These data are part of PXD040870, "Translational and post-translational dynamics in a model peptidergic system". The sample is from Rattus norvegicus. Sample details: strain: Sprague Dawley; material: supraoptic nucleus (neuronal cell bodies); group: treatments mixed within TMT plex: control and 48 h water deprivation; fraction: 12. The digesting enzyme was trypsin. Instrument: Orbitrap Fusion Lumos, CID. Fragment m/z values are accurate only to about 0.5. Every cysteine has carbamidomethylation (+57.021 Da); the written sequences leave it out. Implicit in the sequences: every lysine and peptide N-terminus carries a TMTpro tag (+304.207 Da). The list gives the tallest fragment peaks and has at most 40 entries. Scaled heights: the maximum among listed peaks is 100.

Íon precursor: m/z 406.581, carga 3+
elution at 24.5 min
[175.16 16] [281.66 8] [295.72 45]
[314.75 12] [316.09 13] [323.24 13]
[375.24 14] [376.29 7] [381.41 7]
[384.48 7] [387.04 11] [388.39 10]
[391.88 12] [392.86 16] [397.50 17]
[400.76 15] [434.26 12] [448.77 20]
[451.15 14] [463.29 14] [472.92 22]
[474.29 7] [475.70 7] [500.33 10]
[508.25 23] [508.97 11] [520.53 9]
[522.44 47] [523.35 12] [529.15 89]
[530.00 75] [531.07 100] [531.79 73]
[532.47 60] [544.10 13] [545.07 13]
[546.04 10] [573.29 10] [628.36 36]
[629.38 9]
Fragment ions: y1 (175.16), b2 2+ (295.72), y6 2+ (314.75), y3 (375.24), y7 2+ (392.86), precursor-H2O 3+ (400.76), b1 (434.26), b6 2+ (472.92), y4 (474.29), b7 2+ (522.44), b2-NH3 (573.29), y6 (628.36), y6 M+1 (629.38)
Candidates:
  ERPGVTVR, 99%
Modified residues: only the fixed ones
Elemental formula: C46[13C]7H93N15[15N]2O15
Calculated monoisotopic mass: 1216.7213 Da
Bonds covered: 6 of 7
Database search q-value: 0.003
Source protein: Centrosomal protein 170B (Cep170b, D4A1G8)
Protein positions: 444-451
Protein's organism: Rattus norvegicus